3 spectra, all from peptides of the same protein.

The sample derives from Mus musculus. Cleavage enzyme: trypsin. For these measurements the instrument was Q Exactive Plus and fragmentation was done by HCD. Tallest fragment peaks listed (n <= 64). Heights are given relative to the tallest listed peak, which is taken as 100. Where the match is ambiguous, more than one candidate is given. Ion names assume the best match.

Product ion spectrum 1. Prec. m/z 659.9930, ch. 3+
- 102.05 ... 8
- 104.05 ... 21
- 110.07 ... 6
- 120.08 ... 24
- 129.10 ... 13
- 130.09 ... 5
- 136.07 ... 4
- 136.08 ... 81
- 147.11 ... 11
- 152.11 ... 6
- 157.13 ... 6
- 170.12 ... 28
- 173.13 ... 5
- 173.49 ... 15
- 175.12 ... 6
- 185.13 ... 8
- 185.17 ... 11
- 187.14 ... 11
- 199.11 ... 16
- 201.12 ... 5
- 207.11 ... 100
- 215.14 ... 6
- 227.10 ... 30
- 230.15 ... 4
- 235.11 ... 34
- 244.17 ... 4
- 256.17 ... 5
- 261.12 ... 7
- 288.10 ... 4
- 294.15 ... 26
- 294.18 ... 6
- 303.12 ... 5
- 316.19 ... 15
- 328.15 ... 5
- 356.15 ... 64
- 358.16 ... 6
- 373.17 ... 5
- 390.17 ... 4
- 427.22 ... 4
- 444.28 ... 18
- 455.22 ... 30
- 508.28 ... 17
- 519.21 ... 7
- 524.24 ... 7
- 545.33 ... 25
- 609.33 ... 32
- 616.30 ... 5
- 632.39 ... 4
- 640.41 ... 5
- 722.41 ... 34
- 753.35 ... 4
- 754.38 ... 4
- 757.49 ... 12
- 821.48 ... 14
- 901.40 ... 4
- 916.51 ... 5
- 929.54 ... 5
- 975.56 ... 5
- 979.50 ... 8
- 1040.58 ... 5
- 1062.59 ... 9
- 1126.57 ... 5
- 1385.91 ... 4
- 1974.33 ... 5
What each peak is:
ion	m/z
y1 +K	147.11
y2 +M[Oxidation]	294.15
y3 +K[hydroxyisobutyryl]	508.28
y4 +T	609.33
y5 +L	722.41
y6 +V	821.48
y9 +SSM	1126.57
b2 +SF	235.11
y1-H2O	129.10
y1-NH3	130.09
y2-CH4SO	230.15
y3-CH4SO	444.28
y4-CH4SO	545.33
y6-CH4SO	757.49
y9-CH4SO	1062.59
a2	207.11
internal LT-CO	187.14
internal PE-CO	199.11
internal LT	215.14
internal PE	227.10
internal YP	261.12
internal TK[hydroxyisobutyryl]	316.19
internal PEE	356.15
internal EEV	358.16
internal YPE	390.17
internal PEEV	455.22
immonium E	102.05
immonium M	104.05
immonium F	120.08
immonium Y	136.08
ID: SFYPEEVSSMVLTK[hydroxyisobutyryl]M[Oxidation]K, very likely, 90%

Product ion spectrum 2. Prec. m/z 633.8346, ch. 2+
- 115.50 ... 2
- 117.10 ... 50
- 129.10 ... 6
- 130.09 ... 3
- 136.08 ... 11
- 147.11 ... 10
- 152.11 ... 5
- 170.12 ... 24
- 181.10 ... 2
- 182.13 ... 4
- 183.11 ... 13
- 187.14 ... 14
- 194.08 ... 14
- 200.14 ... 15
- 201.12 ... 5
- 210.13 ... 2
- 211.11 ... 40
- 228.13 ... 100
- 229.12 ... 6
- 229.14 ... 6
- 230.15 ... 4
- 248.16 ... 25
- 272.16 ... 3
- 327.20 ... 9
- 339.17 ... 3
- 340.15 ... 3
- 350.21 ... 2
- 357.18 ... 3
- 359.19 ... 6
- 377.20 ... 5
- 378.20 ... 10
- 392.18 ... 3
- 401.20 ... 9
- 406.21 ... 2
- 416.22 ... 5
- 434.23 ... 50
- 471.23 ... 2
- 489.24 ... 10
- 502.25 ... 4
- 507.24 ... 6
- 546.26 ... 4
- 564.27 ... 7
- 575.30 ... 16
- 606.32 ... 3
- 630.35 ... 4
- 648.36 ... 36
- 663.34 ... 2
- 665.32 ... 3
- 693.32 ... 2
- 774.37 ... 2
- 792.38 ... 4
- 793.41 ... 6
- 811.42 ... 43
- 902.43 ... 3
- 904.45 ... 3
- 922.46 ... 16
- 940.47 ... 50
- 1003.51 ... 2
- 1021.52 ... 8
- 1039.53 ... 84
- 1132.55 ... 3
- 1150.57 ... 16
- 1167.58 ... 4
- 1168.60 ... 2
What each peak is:
ion	m/z
y1 +K	147.11
y2 +T	248.16
y3 +E	377.20
y4 +G	434.23
y5 +K[hydroxyisobutyryl]	648.36
y6 +Y	811.42
y6++	406.21
y7 +E	940.47
y8 +V	1039.53
y9 +Q	1167.58
b2 +VQ	228.13
b3 +V	327.20
y1-H2O	129.10
y1-NH3	130.09
y2-H2O	230.15
y3-H2O	359.19
y4-H2O	416.22
y5-H2O	630.35
y6-H2O	793.41
y7-H2O	922.46
y8-H2O	1021.52
y9-NH3	1150.57
y9-H2O++	575.30
b2-H2O	210.13
b2-NH3	211.11
a2	200.14
internal K[hydroxyisobutyryl]G	272.16
internal QVE-H2O	339.17
internal YK[hydroxyisobutyryl]-CO	350.21
internal QVE	357.18
internal YK[hydroxyisobutyryl]	378.20
internal VEY	392.18
internal K[hydroxyisobutyryl]GE	401.20
internal EYK[hydroxyisobutyryl]-H2O	489.24
internal K[hydroxyisobutyryl]GET	502.25
internal EYK[hydroxyisobutyryl]	507.24
internal EYK[hydroxyisobutyryl]G	564.27
internal VEYK[hydroxyisobutyryl]	606.32
immonium Y	136.08
b2 isotope	229.14
ID: VQVEYK[hydroxyisobutyryl]GETK, very likely, 90%

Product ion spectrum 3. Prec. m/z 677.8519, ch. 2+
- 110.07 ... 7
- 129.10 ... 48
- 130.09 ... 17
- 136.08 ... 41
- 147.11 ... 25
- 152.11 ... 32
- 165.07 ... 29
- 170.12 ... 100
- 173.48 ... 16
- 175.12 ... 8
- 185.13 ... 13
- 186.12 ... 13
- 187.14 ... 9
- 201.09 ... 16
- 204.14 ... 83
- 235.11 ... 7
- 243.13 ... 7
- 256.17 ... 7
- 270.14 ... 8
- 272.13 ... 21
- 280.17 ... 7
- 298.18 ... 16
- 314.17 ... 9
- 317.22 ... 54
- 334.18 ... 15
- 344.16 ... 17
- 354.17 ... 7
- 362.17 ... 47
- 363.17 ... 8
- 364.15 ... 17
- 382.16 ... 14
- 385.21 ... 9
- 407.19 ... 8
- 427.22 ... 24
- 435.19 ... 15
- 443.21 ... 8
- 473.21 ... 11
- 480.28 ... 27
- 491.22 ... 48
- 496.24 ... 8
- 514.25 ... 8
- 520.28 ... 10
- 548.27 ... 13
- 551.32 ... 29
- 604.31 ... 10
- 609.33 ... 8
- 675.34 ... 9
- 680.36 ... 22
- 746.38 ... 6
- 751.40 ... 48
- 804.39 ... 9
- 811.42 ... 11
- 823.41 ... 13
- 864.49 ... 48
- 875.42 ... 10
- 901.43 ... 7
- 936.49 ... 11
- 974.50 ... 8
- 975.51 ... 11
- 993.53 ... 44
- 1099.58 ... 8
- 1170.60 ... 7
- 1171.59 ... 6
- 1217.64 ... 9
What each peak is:
ion	m/z
y1 +K	147.11
y2 +G	204.14
y3 +L	317.22
y4 +Y	480.28
y5 +A	551.32
y6 +E	680.36
y7 +A	751.40
y8 +I	864.49
y9 +E	993.53
b2 +M[Oxidation]K[hydroxyisobutyryl]	362.17
b3 +E	491.22
b4 +I	604.31
b5 +A	675.34
b6 +E	804.39
b7 +A	875.42
y1-H2O	129.10
y1-NH3	130.09
y2-H2O	186.12
b2-CH4SO	298.18
b2-H2O	344.16
b3-CH4SO	427.22
b3-H2O	473.21
a2	334.18
internal IA	185.13
internal AE	201.09
internal AY	235.11
internal EI	243.13
internal AEA	272.13
internal EIA	314.17
internal EAY	364.15
internal IAEA	385.21
internal AEAY	435.19
internal EIAE	443.21
immonium Y	136.08
ID: M[Oxidation]K[hydroxyisobutyryl]EIAEAYLGK, very likely, 90%

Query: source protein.
Heat shock cognate 71 kDa protein (Hspa8, P63017).

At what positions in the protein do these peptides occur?
VQVEYKGETK (103-112), SFYPEEVSSMVLTKMK (113-128), MKEIAEAYLGK (127-137).

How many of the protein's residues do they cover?
A total of 35 of 646 residues (5%).